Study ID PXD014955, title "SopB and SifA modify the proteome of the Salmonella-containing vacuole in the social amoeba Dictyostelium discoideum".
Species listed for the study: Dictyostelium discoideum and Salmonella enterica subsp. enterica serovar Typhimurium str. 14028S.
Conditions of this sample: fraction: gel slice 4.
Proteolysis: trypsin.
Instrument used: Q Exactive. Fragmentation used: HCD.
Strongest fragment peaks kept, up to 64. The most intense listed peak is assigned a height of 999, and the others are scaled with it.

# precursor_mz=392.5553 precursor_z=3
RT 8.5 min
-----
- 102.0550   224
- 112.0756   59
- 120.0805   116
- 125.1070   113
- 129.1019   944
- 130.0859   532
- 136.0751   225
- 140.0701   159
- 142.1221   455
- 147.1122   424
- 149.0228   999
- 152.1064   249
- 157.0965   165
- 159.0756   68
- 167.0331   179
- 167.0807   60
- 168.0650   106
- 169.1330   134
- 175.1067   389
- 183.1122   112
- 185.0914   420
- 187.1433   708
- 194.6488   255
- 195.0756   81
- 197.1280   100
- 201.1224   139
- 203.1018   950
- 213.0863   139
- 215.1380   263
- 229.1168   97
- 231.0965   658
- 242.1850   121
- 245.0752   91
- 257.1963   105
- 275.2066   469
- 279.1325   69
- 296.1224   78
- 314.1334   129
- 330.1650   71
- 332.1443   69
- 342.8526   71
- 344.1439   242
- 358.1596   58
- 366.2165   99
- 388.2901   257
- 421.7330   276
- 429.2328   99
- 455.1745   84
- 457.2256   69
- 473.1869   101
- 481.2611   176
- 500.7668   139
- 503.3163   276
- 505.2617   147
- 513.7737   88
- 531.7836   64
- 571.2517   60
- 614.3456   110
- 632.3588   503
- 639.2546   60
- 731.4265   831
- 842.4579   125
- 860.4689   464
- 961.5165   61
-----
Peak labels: 147.1122 y1 | 275.2066 y2 | 388.2901 y3 | 194.6488 y3++ | 503.3163 y4 | 632.3588 y5 | 731.4265 y6 | 366.2165 y6++ | 860.4689 y7 | 961.5165 y8 | 481.2611 y8++ | 531.7836 y9++ | 215.1380 b2 | 129.1019 y1-H2O | 130.0859 y1-NH3 | 257.1963 y2-H2O | 614.3456 y5-H2O | 842.4579 y7-H2O | 421.7330 y7-H2O++ | 197.1280 b2-H2O | 187.1433 a2 | 314.1334 int. TTE-H2O | 330.1650 int. TEV | 332.1443 int. TTE | 344.1439 int. VED | 358.1596 int. EVE | 457.2256 int. VEDI | 473.1869 int. EVED | 102.0550 immonium E
Proposed peptide: LTTEVEDIKK
Estimated probability: 0.99
Molecular formula: C51H90N12O19; Theoretical neutral mass: 1174.6445 Da; Precursor mass error: -0.4 ppm; Backbone bonds with an ion: 9 of 9; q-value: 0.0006; From protein: Myosin-2 heavy chain (mhcA, P08799); Position in protein: 1732-1741; Protein's organism: Dictyostelium discoideum; Precursor neutral mass: 1174.644 Da